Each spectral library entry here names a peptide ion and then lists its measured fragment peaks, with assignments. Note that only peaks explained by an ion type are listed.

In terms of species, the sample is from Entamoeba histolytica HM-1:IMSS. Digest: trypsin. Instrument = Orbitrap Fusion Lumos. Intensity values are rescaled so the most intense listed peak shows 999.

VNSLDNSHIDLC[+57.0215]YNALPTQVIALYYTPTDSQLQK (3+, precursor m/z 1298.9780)
275.172/49 "y2"
278.114/47 "internal YN"
283.140/47 "b3-H2O"
299.172/52 "internal NAL"
301.151/32 "b3"
309.156/340 "internal PTQ-H2O"
314.134/35 "internal PTD"
327.166/627 "internal PTQ"
329.183/39 "internal TQV"
349.150/57 "internal YNA"
388.256/92 "y3"
412.256/40 "internal QVIA"
426.235/649 "internal PTQV"
438.143/47 "internal C[+57.0215]YN"
440.252/53 "internal LPTQ"
509.180/47 "internal C[+57.0215]YNA"
516.315/64 "y4"
529.224/79 "internal PTDSQ"
539.319/300 "internal PTQVI"
603.346/290 "y5"
610.356/316 "internal PTQVIA"
642.308/96 "internal PTDSQL"
718.374/81 "y6"
814.856/32 "b14-NH3²⁺"
819.419/34 "y7"
823.368/75 "b14²⁺"
849.877/33 "b15-H2O²⁺"
850.374/95 "b8-NH3"
858.885/238 "b15²⁺"
867.396/72 "b8"
898.466/40 "y8-H2O"
899.455/63 "y8-NH3"
906.419/40 "b16-H2O²⁺"
916.473/984 "y8"
980.480/151 "b9"
1017.521/563 "y9"
1095.505/126 "b10"
1128.040/115 "b20²⁺"
1162.571/51 "y10-H2O"
1163.564/56 "y10-NH3"
1180.584/744 "y10"
1208.591/181 "b11"
1211.591/33 "b22-NH3²⁺"
1325.641/31 "y11-H2O"
1326.634/42 "y11-H2O+i"
1343.647/750 "y11"
1368.620/126 "b12"
1456.731/339 "y12"
1509.758/33 "y13-H2O"
1527.768/391 "y13"
1531.681/88 "b13"
1617.731/53 "a14"
1640.852/273 "y14"
1645.726/121 "b14"
1688.771/33 "a15"
1699.750/37 "b15-NH3"
1716.761/308 "b15"
1739.919/70 "y15"
1801.851/110 "a16"
1811.845/33 "b16-H2O"
1812.823/132 "b16-NH3"
1829.847/999 "b16"
2066.083/224 "y18"
Certainty: almost certain

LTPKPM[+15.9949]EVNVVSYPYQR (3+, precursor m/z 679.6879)
158.092/14 "y1-NH3"
169.097/19 "internal VS-H2O"
175.119/98 "y1"
186.124/67 "internal VN-CO"
187.108/21 "internal VS"
187.144/374 "a2"
214.119/55 "internal VN"
215.139/329 "b2"
226.155/129 "internal PK"
233.129/18 "internal YP-CO"
245.096/42 "internal PM[+15.9949]"
261.124/26 "internal YP"
282.150/105 "y4²⁺"
286.151/41 "y2-NH3"
313.187/18 "internal VNV"
363.682/25 "y5²⁺"
374.138/40 "internal PM[+15.9949]E"
389.181/29 "internal PYQ"
398.190/26 "y6-H2O²⁺"
449.216/15 "y3-NH3"
466.241/42 "y3"
473.207/45 "internal PM[+15.9949]EV"
504.763/27 "b9-H2O²⁺"
513.768/32 "b9²⁺"
546.267/91 "y4-NH3"
554.297/31 "b10-H2O²⁺"
563.294/561 "y4"
587.248/62 "internal PM[+15.9949]EVN"
599.286/46 "internal PKPM[+15.9949]E"
686.316/50 "internal PM[+15.9949]EVNV"
698.354/76 "internal PKPM[+15.9949]EV"
709.328/13 "y5-NH3"
726.356/205 "y5"
767.386/39 "y13-CH4SO²⁺"
795.378/21 "y6-H2O"
799.387/70 "y13²⁺"
813.389/999 "y6"
863.436/21 "y14²⁺"
894.447/30 "y7-H2O"
912.458/630 "y7"
1009.507/13 "b9-NH3"
1011.524/129 "y8"
1026.529/149 "b9"
1061.603/14 "b10-CH4SO"
1125.574/197 "y9"
1353.675/21 "y11"
1533.766/28 "y13-CH4SO"
Certainty: almost certain

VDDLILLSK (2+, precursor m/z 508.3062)
129.102/844 "y1-H2O"
130.086/471 "y1-NH3"
147.113/807 "y1"
187.108/777 "a2"
215.103/799 "b2"
216.135/116 "y2-H2O"
234.145/671 "y2"
330.130/603 "b3"
340.261/142 "internal LIL"
342.202/540 "internal DLI"
344.145/461 "internal DDL"
347.229/692 "y3"
415.220/87 "a4"
427.292/71 "internal ILLS"
443.216/123 "b4"
455.288/366 "internal DLIL"
457.229/572 "internal DDLI"
460.314/724 "y4"
573.396/536 "y5"
686.480/327 "y6"
801.506/799 "y7"
916.535/999 "y8"
Certainty: almost certain

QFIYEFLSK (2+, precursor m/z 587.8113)
129.102/429 "y1-H2O"
130.086/203 "y1-NH3"
136.076/593 "Y immonium"
147.113/406 "y1"
173.128/503 "internal LS-CO"
201.123/211 "internal LS"
216.134/169 "y2-H2O"
233.165/96 "internal FI-CO"
234.145/688 "y2"
248.139/437 "a2"
249.160/108 "internal IY-CO"
258.124/419 "b2-H2O"
259.108/105 "b2-NH3"
261.159/68 "internal FI"
265.118/71 "internal YE-CO"
276.135/208 "b2"
277.119/86 "internal EF"
277.155/80 "internal IY"
293.113/287 "internal YE"
329.219/35 "y3-H2O"
347.229/249 "y3"
348.191/56 "internal FLS"
371.208/128 "b3-H2O"
372.195/107 "b3-NH3"
389.217/47 "b3"
390.203/56 "internal EFL"
406.197/114 "internal IYE"
440.182/328 "internal YEF"
494.298/417 "y4"
534.272/66 "b4-H2O"
535.256/60 "b4-NH3"
553.267/135 "internal FIYE"
578.806/459 "prec-H2O²⁺"
605.331/88 "y5-H2O"
623.340/382 "y5"
663.313/338 "b5-H2O"
768.394/42 "y6-H2O"
786.402/999 "y6"
810.382/335 "b6-H2O"
899.487/449 "y7"
923.461/87 "b7-H2O"
1046.556/70 "y8"
Certainty: almost certain

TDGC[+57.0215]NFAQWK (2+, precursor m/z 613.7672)
129.102/803 "y1-H2O"
130.086/452 "y1-NH3"
133.043/288 "C(cam) immonium"
145.061/138 "internal DG-CO"
147.113/902 "y1"
159.092/275 "W immonium"
173.055/159 "internal DG"
189.087/712 "a2"
190.065/100 "internal GC[+57.0215]-CO"
199.071/84 "b2-H2O"
200.103/153 "internal AQ"
217.082/945 "b2"
218.059/200 "internal GC[+57.0215]"
234.124/87 "internal NF-CO"
256.093/186 "b3-H2O"
262.118/177 "internal NF"
274.103/257 "b3"
275.081/80 "internal C[+57.0215]N"
315.145/72 "internal QW"
316.165/135 "y2-NH3"
332.102/116 "internal GC[+57.0215]N"
333.087/90 "internal DGC[+57.0215]"
333.156/103 "internal NFA"
333.192/999 "y2"
347.171/135 "internal FAQ"
434.136/68 "b4"
443.240/258 "y3-H2O"
444.223/381 "y3-NH3"
461.213/99 "internal NFAQ"
461.251/331 "y3"
479.172/92 "internal GC[+57.0215]NF"
515.261/84 "y4-NH3"
531.151/67 "b5-NH3"
532.288/820 "y4"
679.355/502 "y5"
776.371/163 "y6-NH3"
793.398/773 "y6"
953.425/198 "y7"
993.427/81 "y8-NH3"
1010.450/830 "y8"
1125.475/256 "y9"
Certainty: almost certain

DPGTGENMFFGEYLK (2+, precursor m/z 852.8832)
155.082/204 "internal PG"
159.076/126 "internal GT"
185.092/999 "a2"
187.071/136 "internal GE"
213.087/812 "b2"
226.082/100 "internal EN-H2O"
238.119/136 "internal PGT-H2O"
242.187/84 "y2-H2O"
244.093/211 "internal EN"
252.097/350 "b3-H2O"
256.130/209 "internal PGT"
260.197/391 "y2"
270.109/640 "b3"
301.114/115 "internal GEN"
334.140/136 "internal FGE"
343.162/200 "a4"
350.134/180 "internal GEY"
353.146/238 "b4-H2O"
371.156/344 "b4"
410.167/101 "b5-H2O"
423.260/428 "y3"
428.179/156 "b5"
442.196/163 "internal PGTGE"
497.203/97 "internal FGEY"
539.210/133 "b6-H2O"
552.305/127 "y4"
557.219/160 "b6"
609.324/714 "y5"
671.262/127 "b7"
756.392/724 "y6"
786.361/192 "y14-H2O²⁺"
795.368/214 "y14²⁺"
802.305/167 "b8"
903.461/689 "y7"
949.373/154 "b9"
1034.503/362 "y8"
1148.545/465 "y9"
1277.587/239 "y10"
1334.608/813 "y11"
1435.653/218 "y12"
1436.658/246 "y12+i"
1492.683/383 "y13"
Certainty: almost certain